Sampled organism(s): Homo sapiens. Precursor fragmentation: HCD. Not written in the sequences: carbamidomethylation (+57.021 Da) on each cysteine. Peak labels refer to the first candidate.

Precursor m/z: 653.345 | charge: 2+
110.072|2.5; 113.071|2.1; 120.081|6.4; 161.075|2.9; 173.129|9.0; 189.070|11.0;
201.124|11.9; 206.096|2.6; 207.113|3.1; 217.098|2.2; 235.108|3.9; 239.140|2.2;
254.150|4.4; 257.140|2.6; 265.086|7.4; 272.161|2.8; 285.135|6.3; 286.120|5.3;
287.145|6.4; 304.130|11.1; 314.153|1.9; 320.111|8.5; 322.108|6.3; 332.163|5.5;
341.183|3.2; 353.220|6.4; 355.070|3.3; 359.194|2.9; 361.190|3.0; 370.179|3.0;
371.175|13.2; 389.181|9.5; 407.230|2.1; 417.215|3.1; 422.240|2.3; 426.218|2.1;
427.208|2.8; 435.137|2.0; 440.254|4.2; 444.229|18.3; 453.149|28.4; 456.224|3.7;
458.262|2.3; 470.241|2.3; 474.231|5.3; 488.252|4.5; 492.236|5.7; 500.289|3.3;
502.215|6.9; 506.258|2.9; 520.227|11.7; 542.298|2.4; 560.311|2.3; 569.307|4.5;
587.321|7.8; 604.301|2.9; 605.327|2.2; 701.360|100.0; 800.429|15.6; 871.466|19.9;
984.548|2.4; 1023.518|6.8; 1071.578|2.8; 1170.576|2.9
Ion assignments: {"Imm-F": 120.081, "internal SI-CO": 173.129, "internal SI": 201.124, "a(2)": 207.113, "b(2)-H2O": 217.098, "b(2)": 235.108, "internal VPG": 254.150, "internal SIA": 272.161, "b(3)-H2O": 304.130, "internal SSIA": 359.194, "b(4)-H2O": 417.215, "b(5)-H2O": 488.252, "b(5)": 506.258, "b(6)-H2O": 587.321, "y(6)": 604.301, "b(6)": 605.327, "y(7)": 701.360, "y(8)": 800.429, "y(9)": 871.466, "y(10)": 984.548, "y(11)": 1071.578}
Sequence: FSSIAVPGTSSPR (99%)
Chemical formula: C57H92N16O19 | Theoretical neutral mass: 1304.6725 Da | Protein match: Protein DDI1 homolog 2 (DDI2, Q5TDH0) | Location: 96-108 | Taxon: Homo sapiens | Precursor neutral mass: 1304.675 Da | Order not shown by the fragments: F1-S2, G8-R13